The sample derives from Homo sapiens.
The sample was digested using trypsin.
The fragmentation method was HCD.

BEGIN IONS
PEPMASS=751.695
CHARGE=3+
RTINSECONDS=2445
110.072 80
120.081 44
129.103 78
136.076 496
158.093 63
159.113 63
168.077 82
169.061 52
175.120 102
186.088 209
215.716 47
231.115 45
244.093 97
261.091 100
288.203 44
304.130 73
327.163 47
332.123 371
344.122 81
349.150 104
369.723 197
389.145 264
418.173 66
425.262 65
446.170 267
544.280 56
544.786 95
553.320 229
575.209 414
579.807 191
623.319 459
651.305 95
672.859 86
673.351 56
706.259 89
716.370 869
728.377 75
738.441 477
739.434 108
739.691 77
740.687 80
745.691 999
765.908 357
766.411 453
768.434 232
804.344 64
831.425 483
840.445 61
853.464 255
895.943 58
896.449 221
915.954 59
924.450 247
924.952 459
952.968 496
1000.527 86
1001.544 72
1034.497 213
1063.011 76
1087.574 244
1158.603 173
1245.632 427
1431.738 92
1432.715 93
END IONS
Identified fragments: y1+ +R = 175.120; y2+ +L = 288.203; y3+ +H = 425.262; y4+ +Q = 553.320; y6+ +GK = 738.441; y6++ = 369.723; y7+ +D = 853.464; y8+ +F = 1000.527; y9+ +S = 1087.574; y9++ = 544.280; y10+ +A = 1158.603; y10++ = 579.807; y11+ +S = 1245.632; y11++ = 623.319; y12++ +V = 672.859; y13+ +S = 1431.738; y13++ = 716.370; y14++ +V = 765.908; y15++ +M = 831.425; y16++ +E = 895.943; y17++ +G = 924.450; y18++ +G = 952.968; y19++ +Y = 1034.497; y20++ +G = 1063.011; b2+ +QG = 186.088; b3+ +Y = 349.150; y17-NH3++ = 915.954; b2-H2O+ = 168.077; b2-NH3+ = 169.061; b3-NH3+ = 332.123; b4-NH3+ = 389.145; b5-NH3+ = 446.170; b6-NH3+ = 575.209; b7-NH3+ = 706.259; b8-H2O+ = 804.344; a2+ = 158.093; parent-H2O+++ = 745.691; int. MV = 231.115; int. GGE = 244.093; int. EM = 261.091; imm. H = 110.072; imm. F = 120.081; imm. Y = 136.076; y14++ M+1 = 766.411; y17++ M+1 = 924.952
Best hit: QGYGGEMVSVSASFDGKQHLR
Match confidence: 99%
Chemical formula: C96H149N29O32S; Monoisotopic mass: 2252.0644 Da; Backbone bonds with an ion: 19 of 20; Protein's organism: Homo sapiens